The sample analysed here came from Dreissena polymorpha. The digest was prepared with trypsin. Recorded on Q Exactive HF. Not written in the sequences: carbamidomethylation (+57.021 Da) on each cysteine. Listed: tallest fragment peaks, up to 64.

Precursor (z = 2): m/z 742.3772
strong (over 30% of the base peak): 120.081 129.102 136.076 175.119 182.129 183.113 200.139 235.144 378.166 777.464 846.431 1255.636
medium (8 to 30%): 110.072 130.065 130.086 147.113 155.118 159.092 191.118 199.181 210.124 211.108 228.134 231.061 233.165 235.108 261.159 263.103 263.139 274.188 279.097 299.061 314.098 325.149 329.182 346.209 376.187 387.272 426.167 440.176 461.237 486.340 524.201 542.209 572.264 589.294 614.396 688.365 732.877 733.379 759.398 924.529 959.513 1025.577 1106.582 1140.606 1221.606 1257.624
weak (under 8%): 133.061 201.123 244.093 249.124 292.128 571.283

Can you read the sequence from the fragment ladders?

The uncharged mass of the precursor at m/z 742.3772 (2+) is 1482.740 Da.

y ions: C-terminus first, starting mass water plus a proton (19.018):
y1 147.113: +128.095 = K
y3 346.209: +199.096 = a mass that would fit A + Q
y4 461.237: +115.028 = D
y5 589.294: +128.057 = Q
y6 688.365: +99.071 = V
y7 759.398: +71.033 = A
y8 846.431: +87.033 = S
y9 959.513: +113.082 = L/I
y10 1106.582: +147.069 = F
y11 1221.606: +115.024 = D
What remains between the final y ion and the whole peptide (MH+)? 262.14 = a mass that would fit V + Y

Series: b; read from: N-terminus; start: a proton (1.007):
b2 263.139: +262.132 = a mass that would fit V + Y
b3 378.166: +115.027 = D

Together the steps give [262.132 Da]DFLSAVQD[199.096 Da]K, with each open stretch written as its mass. L stands for leucine or isoleucine, which have the same mass.

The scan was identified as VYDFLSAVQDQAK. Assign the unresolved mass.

262.132 Da is VY, whose residues add up to 262.132.
199.096 Da is QA, whose residues add up to 199.096.
Its calculated mass is 1482.735 Da, and the precursor gives 1482.740.

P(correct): 99%
Fragment assignments:
imm F: 120.08
y1-H2O: 129.10
y1-NH3: 130.09
imm Y: 136.08
y1: 147.11
y2-H2O: 200.14
y2-NH3: 201.12
VQ internal: 228.13
FL-CO internal: 233.17
DF-CO internal: 235.11
a2: 235.14
QD internal: 244.09
FL internal: 261.16
DF internal: 263.10
b2: 263.14
YD internal: 279.10
y3-NH3: 329.18
y3: 346.21
DFL internal: 376.19
b3: 378.17
YDF internal: 426.17
y4: 461.24
y5-H2O: 571.28
y5-NH3: 572.26
y5: 589.29
y6: 688.37
precursor-H2O^2+: 733.38
y7: 759.40
y8: 846.43
y9: 959.51
y10: 1106.58
y11: 1221.61